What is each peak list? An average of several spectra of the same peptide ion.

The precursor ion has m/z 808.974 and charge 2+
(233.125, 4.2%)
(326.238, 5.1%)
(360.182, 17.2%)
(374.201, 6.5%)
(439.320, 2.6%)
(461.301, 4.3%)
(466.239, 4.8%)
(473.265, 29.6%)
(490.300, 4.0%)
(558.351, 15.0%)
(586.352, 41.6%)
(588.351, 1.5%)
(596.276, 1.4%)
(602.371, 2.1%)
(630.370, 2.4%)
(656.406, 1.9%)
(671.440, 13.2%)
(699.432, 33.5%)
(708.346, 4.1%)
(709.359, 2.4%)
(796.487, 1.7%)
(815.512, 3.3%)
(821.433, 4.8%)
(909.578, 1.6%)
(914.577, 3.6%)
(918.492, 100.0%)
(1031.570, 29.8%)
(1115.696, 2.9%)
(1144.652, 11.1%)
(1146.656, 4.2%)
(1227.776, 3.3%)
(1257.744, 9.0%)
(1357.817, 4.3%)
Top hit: PYVLLLPIIEGSFR
Certainty: 99%
Alternatives: none in contention
Molecular formula: C79H125N17O19
Theoretical neutral mass: 1615.9338 Da
Explained intensity: 88%
Backbone bonds with an ion: 7 of 13
Fragment assignments: a(2) 233.125 | int(VLL) 326.238 | b(3) 360.182 | int(VLLL) 439.320 | y(4) 466.239 | b(4) 473.265 | a(5) 558.351 | b(5) 586.352 | a(6) 671.440 | b(6) 699.432 | y(6) 708.346 | y(6) M+1 709.359 | b(7) 796.487 | y(7) 821.433 | b(8) 909.578 | y(8) 918.492 | y(9) 1031.570 | y(10) 1144.652 | y(11) 1257.744

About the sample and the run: Source organism: Zea mays. The fragmentation method was CID.